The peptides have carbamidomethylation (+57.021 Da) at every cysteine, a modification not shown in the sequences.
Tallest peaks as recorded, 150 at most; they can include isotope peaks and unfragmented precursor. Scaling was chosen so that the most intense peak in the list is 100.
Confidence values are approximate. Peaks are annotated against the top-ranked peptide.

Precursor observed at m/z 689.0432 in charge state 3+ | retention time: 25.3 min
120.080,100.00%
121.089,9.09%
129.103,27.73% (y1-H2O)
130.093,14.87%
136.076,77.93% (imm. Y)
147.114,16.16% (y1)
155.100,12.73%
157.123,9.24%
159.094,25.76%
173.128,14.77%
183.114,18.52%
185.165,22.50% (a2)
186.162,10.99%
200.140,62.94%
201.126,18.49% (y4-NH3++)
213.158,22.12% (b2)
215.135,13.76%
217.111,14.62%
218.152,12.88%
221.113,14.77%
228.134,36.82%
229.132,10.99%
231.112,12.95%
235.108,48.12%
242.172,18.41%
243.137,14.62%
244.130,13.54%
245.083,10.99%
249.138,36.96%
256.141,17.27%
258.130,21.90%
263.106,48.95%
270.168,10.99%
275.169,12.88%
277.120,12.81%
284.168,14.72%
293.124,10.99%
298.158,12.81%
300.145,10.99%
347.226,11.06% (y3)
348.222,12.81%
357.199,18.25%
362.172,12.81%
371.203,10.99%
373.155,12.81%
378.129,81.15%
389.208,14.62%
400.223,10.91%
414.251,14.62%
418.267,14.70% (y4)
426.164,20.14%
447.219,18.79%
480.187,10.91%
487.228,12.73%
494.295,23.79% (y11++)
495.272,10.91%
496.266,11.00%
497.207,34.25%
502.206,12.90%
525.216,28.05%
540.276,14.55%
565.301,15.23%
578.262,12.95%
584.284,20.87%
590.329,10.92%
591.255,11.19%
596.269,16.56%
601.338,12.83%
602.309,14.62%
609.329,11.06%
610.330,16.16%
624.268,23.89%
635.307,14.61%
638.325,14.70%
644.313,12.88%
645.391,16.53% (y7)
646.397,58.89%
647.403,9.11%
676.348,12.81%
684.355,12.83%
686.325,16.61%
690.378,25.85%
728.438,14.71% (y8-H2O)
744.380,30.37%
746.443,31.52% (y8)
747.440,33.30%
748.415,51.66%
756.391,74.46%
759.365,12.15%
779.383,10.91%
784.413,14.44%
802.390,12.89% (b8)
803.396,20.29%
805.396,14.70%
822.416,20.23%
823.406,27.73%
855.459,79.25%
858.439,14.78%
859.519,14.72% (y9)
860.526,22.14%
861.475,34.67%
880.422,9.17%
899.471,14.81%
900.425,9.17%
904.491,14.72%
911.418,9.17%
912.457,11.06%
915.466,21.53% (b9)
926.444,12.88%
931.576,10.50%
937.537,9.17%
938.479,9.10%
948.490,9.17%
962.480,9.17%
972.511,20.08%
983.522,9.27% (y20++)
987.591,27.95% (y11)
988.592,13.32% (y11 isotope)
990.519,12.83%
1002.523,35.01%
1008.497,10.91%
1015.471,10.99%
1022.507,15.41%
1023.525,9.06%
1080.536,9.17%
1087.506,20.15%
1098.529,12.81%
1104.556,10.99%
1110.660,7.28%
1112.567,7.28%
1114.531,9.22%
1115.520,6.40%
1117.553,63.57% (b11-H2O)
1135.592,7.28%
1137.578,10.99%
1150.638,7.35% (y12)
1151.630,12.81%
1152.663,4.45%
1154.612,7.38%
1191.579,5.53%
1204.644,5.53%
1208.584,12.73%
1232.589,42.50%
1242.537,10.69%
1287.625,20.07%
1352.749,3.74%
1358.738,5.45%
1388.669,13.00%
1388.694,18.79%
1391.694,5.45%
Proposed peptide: VIASTQSDLYGALTGAVASLK
Assignment confidence: fairly confident
Could also be: -
Formula: C91H153N23O31; Error: -1.2 ppm; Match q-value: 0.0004; Precursor neutral mass: 2064.108 Da; Stretches of unproven order: A3-D8, G11-A12, G15-V17, S19-L20

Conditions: The specimen is from Bacillus thuringiensis. Proteolysis was carried out with trypsin. Data acquired on TripleTOF 6600.